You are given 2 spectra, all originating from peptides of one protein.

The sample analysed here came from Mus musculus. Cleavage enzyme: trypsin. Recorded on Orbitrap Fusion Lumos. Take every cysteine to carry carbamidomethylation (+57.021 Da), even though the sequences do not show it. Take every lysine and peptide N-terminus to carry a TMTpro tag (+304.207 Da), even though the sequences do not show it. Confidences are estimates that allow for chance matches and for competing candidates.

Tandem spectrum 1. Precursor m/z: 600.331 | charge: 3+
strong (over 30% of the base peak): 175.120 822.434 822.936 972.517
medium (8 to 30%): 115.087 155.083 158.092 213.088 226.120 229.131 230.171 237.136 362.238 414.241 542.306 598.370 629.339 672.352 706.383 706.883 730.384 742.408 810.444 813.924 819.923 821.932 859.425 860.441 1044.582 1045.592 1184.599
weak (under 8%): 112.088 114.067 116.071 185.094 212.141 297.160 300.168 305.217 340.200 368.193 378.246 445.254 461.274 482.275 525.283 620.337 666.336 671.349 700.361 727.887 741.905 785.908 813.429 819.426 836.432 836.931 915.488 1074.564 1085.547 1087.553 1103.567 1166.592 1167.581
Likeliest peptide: GPRPDLETSPGAAAR [99%]
Interpreted peaks: {"112.088": "R-NH3 immonium", "155.083": "int PG", "158.092": "y1-NH3", "175.120": "y1", "185.094": "int SP", "213.088": "int PD", "226.120": "int PGA", "229.131": "y2-NH3", "297.160": "int PGAA", "300.168": "y3-NH3", "305.217": "intact tag", "362.238": "b1", "368.193": "int PGAAA", "414.241": "b5++", "445.254": "y5", "482.275": "int RPDL", "525.283": "y6-NH3", "542.306": "y6", "598.370": "b3-NH3", "620.337": "b9-H2O++", "629.339": "y7", "706.383": "b11++", "706.883": "b11++ iso1", "730.384": "y8", "741.905": "b12++", "742.408": "b12++ iso1", "810.444": "b5-NH3", "859.425": "y9", "972.517": "y10", "1087.553": "y11", "1166.592": "y12-H2O", "1167.581": "y12-NH3", "1184.599": "y12"}

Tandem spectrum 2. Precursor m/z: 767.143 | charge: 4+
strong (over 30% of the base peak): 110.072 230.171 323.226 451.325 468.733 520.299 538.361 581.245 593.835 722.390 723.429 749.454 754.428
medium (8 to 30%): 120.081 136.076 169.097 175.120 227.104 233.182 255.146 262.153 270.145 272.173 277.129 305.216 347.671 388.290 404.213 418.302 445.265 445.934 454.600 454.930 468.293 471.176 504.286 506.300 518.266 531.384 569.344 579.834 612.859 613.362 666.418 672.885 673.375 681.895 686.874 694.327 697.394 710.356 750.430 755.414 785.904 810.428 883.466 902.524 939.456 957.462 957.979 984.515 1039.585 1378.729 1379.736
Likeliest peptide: LIQQDHFWAPEEDPATEGGATPVPR [99%]
Interpreted peaks: {"110.072": "H immonium", "120.081": "F immonium", "175.120": "y1", "255.146": "y2-NH3", "270.145": "int PAT", "272.173": "y2", "305.216": "intact tag", "418.302": "b1", "468.293": "y4", "471.176": "int PEED", "520.299": "b6++", "531.384": "b2", "569.344": "y5", "593.835": "b7++", "686.874": "b8++", "697.394": "y7", "722.390": "b9++", "754.428": "y8", "883.466": "y9", "902.524": "b5", "957.462": "b13++", "984.515": "y10", "1039.585": "b6"}

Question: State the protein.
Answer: Capping protein, Arp2/3 and myosin-I linker protein 2 (Carmil2, Q3V3V9).

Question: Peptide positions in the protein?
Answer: LIQQDHFWAPEEDPATEGGATPVPR (956-980), GPRPDLETSPGAAAR (1000-1014).

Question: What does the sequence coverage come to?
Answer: Residues covered: 40; residues in the protein: 1296; coverage: 3%.